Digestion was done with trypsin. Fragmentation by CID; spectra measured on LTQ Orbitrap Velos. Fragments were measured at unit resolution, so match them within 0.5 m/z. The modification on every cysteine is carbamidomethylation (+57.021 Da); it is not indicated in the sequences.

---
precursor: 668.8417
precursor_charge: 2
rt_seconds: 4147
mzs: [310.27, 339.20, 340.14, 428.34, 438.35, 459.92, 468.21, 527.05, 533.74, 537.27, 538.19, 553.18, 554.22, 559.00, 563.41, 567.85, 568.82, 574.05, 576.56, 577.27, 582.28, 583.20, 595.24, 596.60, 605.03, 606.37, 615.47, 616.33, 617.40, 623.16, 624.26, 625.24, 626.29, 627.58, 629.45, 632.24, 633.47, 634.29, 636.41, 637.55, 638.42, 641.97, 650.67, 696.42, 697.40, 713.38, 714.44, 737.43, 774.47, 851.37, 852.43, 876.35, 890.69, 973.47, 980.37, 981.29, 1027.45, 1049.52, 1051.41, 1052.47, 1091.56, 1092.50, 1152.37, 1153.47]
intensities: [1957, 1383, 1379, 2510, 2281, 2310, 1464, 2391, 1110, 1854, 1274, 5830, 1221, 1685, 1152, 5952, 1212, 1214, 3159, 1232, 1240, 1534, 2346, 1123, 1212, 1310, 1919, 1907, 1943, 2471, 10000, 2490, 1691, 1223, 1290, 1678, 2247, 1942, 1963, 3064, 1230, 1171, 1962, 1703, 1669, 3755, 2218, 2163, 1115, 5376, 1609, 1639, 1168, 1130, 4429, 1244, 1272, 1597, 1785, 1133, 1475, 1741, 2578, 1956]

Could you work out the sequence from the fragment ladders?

Given a precursor m/z of 668.8417 and a charge of 2+, the neutral mass equals 1335.669 Da.

The y ladder begins at 19.018 (water plus a proton) and is read from the C-terminus:
y2 310.27: +291.25 = a gap, perhaps C(+57.02) + M, or K/Q + Y
y3 438.35: +128.08 = K/Q
y4 553.18: +114.83 = D
y5 624.26: +71.08 = A
y6 737.43: +113.17 = L/I
y7 851.37: +113.94 = N
y8 980.37: +129.00 = E
y9 1051.41: +71.04 = A
y10 1152.37: +100.96 = T
Subtracting the last y ion from MH+: 184.31 = a gap, perhaps A + L/I, or P + S

b ions, from the N-terminus, starting at a proton (1.007):
b(n) 713.38: +712.37 = residues left unassigned
b(n) 1027.45: +314.07 = a gap, perhaps K/Q + W
Gap from the last b ion to MH+ - H2O: 291.22 = a gap, perhaps C(+57.02) + M, or K/Q + Y

Reading, N- to C-terminus: [184.31 Da]TAENLAD(K/Q)[291.25 Da] (unresolved stretches are given as masses). L = Leu or Ile.

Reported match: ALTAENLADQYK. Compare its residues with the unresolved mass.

AL accounts for the 184.31 gap (calc. 184.121).
YK accounts for the 291.25 gap (calc. 291.158).
Whole peptide: calculated 1335.667 Da, measured 1335.669.

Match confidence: confident
Fragment matches: y2 = 310.27 | b4-H2O = 339.20 | y3 = 438.35 | b5-H2O = 468.21 | y4 = 553.18 | y4 M+1 = 554.22 | y10-H2O++ = 567.85 | y10++ = 576.56 | b6-H2O = 582.28 | b6-NH3 = 583.20 | y5 = 624.26 | y5 M+1 = 625.24 | y11++ = 633.47 | b7 = 713.38 | b7 M+1 = 714.44 | y6 = 737.43 | y7 = 851.37 | y7 M+1 = 852.43 | y8 = 980.37 | y8 M+1 = 981.29 | b10 = 1027.45 | y9 = 1051.41 | y9 M+1 = 1052.47 | y10 = 1152.37 | y10 M+1 = 1153.47